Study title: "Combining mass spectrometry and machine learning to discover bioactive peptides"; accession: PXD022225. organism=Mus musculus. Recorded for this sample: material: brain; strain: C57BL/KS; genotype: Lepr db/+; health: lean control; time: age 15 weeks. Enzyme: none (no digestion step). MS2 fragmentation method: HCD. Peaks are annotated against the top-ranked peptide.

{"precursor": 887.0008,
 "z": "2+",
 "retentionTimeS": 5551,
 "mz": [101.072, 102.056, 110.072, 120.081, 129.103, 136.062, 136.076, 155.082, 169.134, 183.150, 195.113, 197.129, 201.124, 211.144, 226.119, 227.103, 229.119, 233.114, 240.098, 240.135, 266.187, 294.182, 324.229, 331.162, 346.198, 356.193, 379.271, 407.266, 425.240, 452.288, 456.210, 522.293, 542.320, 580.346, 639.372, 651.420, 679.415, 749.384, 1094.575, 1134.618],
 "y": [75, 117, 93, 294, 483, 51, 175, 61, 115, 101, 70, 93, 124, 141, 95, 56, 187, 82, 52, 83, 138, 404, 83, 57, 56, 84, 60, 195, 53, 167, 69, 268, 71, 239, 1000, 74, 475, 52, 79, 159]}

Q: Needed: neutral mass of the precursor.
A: 1771.987 Da; that is (m/z − 1.00728) times 2.

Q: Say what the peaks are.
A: 233.11 [y2], 346.20 [y3], 542.32 [y5], 639.37 [y6], 1094.58 [y11], 211.14 [b2], 324.23 [b3], 452.29 [b4], 580.35 [b6], 679.42 [b7], 1134.62 [b12], 183.15 [a2], 651.42 [a7], 169.13 [int(VP-CO)], 195.11 [int(PP)], 197.13 [int(VP)], 201.12 [int(LD-CO)], 227.10 [int(EP)], 229.12 [int(LD)], 240.14 [int(PAA)], 294.18 [int(PPV)], 356.19 [int(QGAV)], 407.27 [int(PPVL)], 425.24 [int(PVLD)], 456.21 [int(PAASE)], 522.29 [int(PPVLD)], 101.07 [imm Q], 102.06 [imm E]

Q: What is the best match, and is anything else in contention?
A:
1) PLLQGAVPAASEPPVLDV | 0.99

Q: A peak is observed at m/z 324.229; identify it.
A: The peak at m/z 324.229 is the ion b3, which here means the first 3 residues (PLL), charge 1+.